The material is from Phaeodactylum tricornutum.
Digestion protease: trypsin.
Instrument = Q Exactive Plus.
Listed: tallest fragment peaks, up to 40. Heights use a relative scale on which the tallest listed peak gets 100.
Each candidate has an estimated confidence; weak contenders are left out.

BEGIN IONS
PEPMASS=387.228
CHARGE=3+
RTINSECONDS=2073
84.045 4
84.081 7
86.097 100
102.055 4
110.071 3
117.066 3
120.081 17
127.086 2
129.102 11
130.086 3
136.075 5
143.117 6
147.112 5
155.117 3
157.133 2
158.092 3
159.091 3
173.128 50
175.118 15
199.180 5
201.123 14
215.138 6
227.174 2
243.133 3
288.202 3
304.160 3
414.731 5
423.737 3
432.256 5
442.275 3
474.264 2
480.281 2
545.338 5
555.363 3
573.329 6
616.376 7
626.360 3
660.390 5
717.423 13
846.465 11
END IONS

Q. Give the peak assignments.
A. 175.118 [y1] | 304.160 [y2] | 432.256 [y3] | 545.338 [y4] | 616.376 [y5] | 717.423 [y6] | 846.465 [y7] | 423.737 [y7++] | 480.281 [y8++] | 201.123 [b2] | 158.092 [y1-NH3] | 414.731 [y7-H2O++] | 173.128 [a2] | 215.138 [int. LE-CO] | 243.133 [int. LE] | 84.045 [imm. E-H2O] | 84.081 [imm. K-NH3] | 86.097 [imm. L/I] | 102.055 [imm. E]

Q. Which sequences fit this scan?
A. LSLETALKER - 0.99